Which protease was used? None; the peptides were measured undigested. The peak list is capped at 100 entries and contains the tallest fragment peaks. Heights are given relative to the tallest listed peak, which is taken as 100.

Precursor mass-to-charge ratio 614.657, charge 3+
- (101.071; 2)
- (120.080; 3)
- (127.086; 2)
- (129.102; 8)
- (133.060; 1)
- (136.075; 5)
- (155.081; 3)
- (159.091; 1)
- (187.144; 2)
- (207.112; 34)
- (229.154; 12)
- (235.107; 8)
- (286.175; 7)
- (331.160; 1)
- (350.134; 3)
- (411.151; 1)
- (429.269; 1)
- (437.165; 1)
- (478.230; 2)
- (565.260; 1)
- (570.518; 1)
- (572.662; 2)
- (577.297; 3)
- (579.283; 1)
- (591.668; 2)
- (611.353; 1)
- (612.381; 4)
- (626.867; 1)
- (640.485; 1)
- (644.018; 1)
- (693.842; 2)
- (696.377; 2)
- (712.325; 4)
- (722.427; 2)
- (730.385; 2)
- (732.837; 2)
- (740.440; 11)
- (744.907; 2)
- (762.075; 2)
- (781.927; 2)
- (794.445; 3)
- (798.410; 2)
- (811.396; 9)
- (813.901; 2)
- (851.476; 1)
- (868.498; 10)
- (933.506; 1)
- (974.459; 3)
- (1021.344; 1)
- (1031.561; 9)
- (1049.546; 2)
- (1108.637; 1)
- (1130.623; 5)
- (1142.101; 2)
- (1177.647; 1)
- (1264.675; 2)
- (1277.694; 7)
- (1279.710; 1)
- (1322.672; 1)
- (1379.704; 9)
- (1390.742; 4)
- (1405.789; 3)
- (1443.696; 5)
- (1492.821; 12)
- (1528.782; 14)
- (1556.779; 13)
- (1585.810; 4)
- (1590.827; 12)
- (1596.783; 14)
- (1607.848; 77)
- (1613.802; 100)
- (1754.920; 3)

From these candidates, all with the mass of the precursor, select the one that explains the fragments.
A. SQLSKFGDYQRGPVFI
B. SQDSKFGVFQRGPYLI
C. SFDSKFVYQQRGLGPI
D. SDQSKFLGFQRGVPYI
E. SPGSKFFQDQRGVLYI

Answer: C
b and y ions matched to peaks: 1 for A, 1 for B, 23 for C, 1 for D and 1 for E.

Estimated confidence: very strong, 99%
Labelled peaks:
m/z 101.071: imm(Q)
m/z 120.080: imm(F)
m/z 127.086: internal-GP-CO
m/z 136.075: imm(Y)
m/z 155.081: internal-GP
m/z 207.112: a2
m/z 229.154: y2
m/z 235.107: b2
m/z 286.175: y3
m/z 331.160: internal-DSK
m/z 350.134: b3
m/z 437.165: b4
m/z 478.230: internal-FDSK
m/z 565.260: b5
m/z 612.381: y6
m/z 693.842: b11++
m/z 712.325: b6
m/z 740.440: y7
m/z 811.396: b7
m/z 851.476: y8-NH3
m/z 868.498: y8
m/z 974.459: b8
m/z 1031.561: y9
m/z 1130.623: y10
m/z 1277.694: y11
m/z 1405.789: y12
m/z 1443.696: b12
m/z 1492.821: y13
m/z 1528.782: a13
m/z 1556.779: b13
m/z 1585.810: a14
m/z 1590.827: y14-NH3
m/z 1596.783: b14-NH3
m/z 1607.848: y14
m/z 1613.802: b14
m/z 1754.920: y15